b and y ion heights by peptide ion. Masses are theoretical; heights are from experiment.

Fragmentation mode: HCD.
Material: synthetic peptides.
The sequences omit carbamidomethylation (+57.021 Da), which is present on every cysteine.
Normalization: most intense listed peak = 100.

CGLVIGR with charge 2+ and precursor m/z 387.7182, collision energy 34
175.119: 96 (y1)
218.059: 65 (b2)
232.140: 40 (y2)
331.143: 47 (b3)
345.224: 83 (y3)
444.293: 100 (y4)
557.377: 46 (y5)
614.398: 71 (y6)

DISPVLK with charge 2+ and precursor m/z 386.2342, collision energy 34
147.113: 54 (y1)
228.663: 10 (y4++)
229.118: 25 (b2)
260.197: 100 (y2)
359.265: 18 (y3)
456.318: 24 (y4)
543.350: 85 (y5)

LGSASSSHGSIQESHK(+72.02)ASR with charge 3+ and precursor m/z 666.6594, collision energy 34
171.113: 34 (b2)
175.119: 10 (y1)
258.145: 22 (b3)
262.151: 10 (y2)
329.182: 5 (b4)
333.188: 26 (y3)
335.685: 16 (y5++)
379.201: 20 (y6++)
416.214: 2 (b5)
436.199: 2 (b10++)
443.723: 2 (y7++)
503.246: 2 (b6)
507.752: 8 (y8++)
533.304: 39 (y4)
564.294: 3 (y9++)
607.810: 8 (y10++)
636.321: 37 (y11++)
670.363: 30 (y5)
704.850: 59 (y12++)
727.337: 5 (b8)
748.366: 34 (y13++)
757.395: 42 (y6)
784.358: 5 (b9)
791.882: 39 (y14++)
835.398: 83 (y15++)
868.914: 2 (b17++)
870.917: 38 (y16++)
886.438: 38 (y7)
912.430: 2 (b18++)
914.433: 44 (y17++)
942.943: 100 (y18++)
984.474: 6 (b11)
1014.496: 44 (y8)
1112.533: 4 (b12)
1127.580: 16 (y9)
1214.612: 17 (y10)
1241.576: 4 (b13)
1271.634: 51 (y11)
1328.608: 5 (b14)
1408.693: 7 (y12)
1495.725: 2 (y13)

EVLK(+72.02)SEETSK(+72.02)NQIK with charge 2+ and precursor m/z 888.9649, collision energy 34
147.113: 18 (y1)
229.118: 55 (b2)
260.197: 9 (y2)
342.202: 7 (b3)
388.255: 6 (y3)
502.298: 25 (y4)
542.318: 6 (b4)
702.414: 12 (y5)
758.393: 2 (b6)
789.446: 26 (y6)
890.494: 23 (y7)
1019.537: 23 (y8)
1148.579: 29 (y9)
1235.611: 100 (y10)
1435.728: 24 (y11)
1548.812: 7 (y12)

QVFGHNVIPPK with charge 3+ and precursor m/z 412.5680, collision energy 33
147.113: 22 (y1)
228.134: 3 (b2)
244.166: 65 (y2)
341.218: 100 (y3)
402.740: 5 (y7++)
431.251: 4 (y8++)
454.302: 5 (y4)
569.283: 3 (b5)

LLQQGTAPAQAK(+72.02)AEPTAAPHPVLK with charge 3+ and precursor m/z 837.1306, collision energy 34
147.113: 8 (y1)
227.175: 12 (b2)
260.197: 6 (y2)
345.719: 3 (y6++)
355.234: 11 (b3)
456.318: 39 (y4)
515.806: 11 (y10++)
540.314: 4 (b5)
593.377: 3 (y5)
640.354: 3 (b12++)
641.362: 2 (b6)
690.430: 34 (y6)
712.399: 16 (b7)
761.467: 16 (y7)
832.504: 14 (y8)
880.489: 3 (b9)
899.497: 10 (y17++)
933.552: 8 (y9)
935.015: 5 (y18++)
1008.547: 3 (b10)
1030.604: 100 (y10)
1079.584: 9 (b11)
1159.647: 23 (y11)
1230.684: 34 (y12)
1430.800: 12 (y13)
1501.837: 10 (y14)
1797.986: 4 (y17)

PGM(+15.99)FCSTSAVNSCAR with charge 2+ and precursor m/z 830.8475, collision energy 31
155.081: 32 (b2)
175.119: 100 (y1)
246.156: 11 (y2)
302.117: 94 (b3)
406.187: 6 (y3)
493.219: 2 (y4)

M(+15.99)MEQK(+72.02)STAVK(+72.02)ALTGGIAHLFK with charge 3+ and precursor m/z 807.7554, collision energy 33
147.113: 16 (y1)
279.083: 30 (b2)
294.181: 16 (y2)
368.654: 4 (b5++)
407.265: 14 (y3)
408.126: 15 (b3)
421.748: 3 (y8++)
462.694: 3 (b7++)
472.272: 10 (y9++)
528.814: 5 (y10++)
536.184: 16 (b4)
544.324: 31 (y4)
564.332: 3 (y11++)
615.361: 26 (y5)
647.805: 8 (b10++)
664.390: 6 (y12++)
683.323: 5 (b11++)
713.924: 3 (y13++)
728.445: 8 (y6)
736.300: 31 (b5)
785.467: 23 (y7)
799.967: 3 (y15++)
823.332: 7 (b6)
842.488: 84 (y8)
843.483: 38 (y16++)
924.380: 7 (b7)
943.536: 100 (y9)
943.541: 100 (y17++)
995.417: 32 (b8)
1056.620: 66 (y10)
1094.486: 37 (b9)
1127.657: 80 (y11)
1327.773: 40 (y12)
1365.639: 3 (b11)
1426.842: 10 (y13)
1497.879: 5 (y14)
1685.958: 4 (y16)

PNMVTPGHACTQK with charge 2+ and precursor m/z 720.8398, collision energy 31
147.113: 17 (y1)
212.103: 100 (b2)
275.171: 5 (y2)
343.143: 70 (b3)
372.677: 1 (y6++)
376.219: 3 (y3)
442.212: 25 (b4)
449.714: 4 (y8++)
500.237: 7 (y9++)
533.234: 2 (b10++)
536.250: 20 (y4)
543.260: 10 (b5)
549.772: 1 (y10++)
607.287: 27 (y5)
615.292: 2 (y11++)
640.312: 1 (b6)
697.334: 1 (b7)
744.346: 14 (y6)
801.367: 7 (y7)
834.393: 2 (b8)
898.420: 70 (y8)
905.430: 4 (b9)
999.468: 46 (y9)
1065.460: 1 (b10)
1098.536: 13 (y10)
1229.577: 10 (y11)
1343.620: 1 (y12)